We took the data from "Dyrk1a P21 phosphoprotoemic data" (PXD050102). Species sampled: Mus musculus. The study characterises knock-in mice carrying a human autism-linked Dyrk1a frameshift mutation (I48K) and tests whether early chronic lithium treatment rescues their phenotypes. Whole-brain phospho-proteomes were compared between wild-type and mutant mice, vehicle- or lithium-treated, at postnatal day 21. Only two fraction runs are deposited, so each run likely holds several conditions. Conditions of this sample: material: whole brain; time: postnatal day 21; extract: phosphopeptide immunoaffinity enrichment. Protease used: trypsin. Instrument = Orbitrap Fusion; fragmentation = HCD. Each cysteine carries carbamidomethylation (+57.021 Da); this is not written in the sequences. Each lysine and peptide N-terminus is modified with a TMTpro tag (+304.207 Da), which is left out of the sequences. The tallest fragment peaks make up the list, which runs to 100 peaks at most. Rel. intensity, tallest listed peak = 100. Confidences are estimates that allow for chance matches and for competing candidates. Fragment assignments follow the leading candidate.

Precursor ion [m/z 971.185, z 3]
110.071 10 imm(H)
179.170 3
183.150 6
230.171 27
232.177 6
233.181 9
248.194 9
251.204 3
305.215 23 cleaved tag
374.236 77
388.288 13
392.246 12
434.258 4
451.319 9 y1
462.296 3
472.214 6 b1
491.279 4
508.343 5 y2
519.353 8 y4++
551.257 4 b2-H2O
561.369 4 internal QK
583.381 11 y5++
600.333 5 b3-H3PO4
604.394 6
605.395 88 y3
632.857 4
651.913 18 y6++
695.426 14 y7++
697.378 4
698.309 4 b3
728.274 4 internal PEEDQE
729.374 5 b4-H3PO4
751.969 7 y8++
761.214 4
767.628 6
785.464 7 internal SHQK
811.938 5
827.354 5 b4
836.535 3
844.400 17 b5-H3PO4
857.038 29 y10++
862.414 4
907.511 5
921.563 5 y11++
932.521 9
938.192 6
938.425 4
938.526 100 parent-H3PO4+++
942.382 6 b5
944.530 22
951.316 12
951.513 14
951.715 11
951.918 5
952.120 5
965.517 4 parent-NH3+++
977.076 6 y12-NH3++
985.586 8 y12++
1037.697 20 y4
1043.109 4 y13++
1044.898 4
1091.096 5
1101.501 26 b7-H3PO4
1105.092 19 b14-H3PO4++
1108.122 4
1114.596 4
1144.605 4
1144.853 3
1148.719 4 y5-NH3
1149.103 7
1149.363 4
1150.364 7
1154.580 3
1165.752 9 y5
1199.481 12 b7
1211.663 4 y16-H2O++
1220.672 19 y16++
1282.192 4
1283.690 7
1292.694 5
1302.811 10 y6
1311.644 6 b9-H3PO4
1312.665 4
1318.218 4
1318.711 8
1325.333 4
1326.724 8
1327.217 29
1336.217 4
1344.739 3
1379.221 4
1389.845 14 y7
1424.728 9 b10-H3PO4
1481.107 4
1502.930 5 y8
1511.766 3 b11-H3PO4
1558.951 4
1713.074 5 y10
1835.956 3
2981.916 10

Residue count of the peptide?
A total of 17 residues.

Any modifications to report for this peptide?
Yes, this peptide carries phosphorylation on S1.

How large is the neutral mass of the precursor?
Evaluating 3 × (m/z − 1.00728) gives 2910.533 Da.

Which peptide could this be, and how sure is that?
1) S[Phospho]PEEDQEPIISHQKPGK (prob. 0.99)

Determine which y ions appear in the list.
y1, y2, y3, y4, y5, y6, y7, y8, y10, y11, y12, y13 and y16.

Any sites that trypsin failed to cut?
No, none.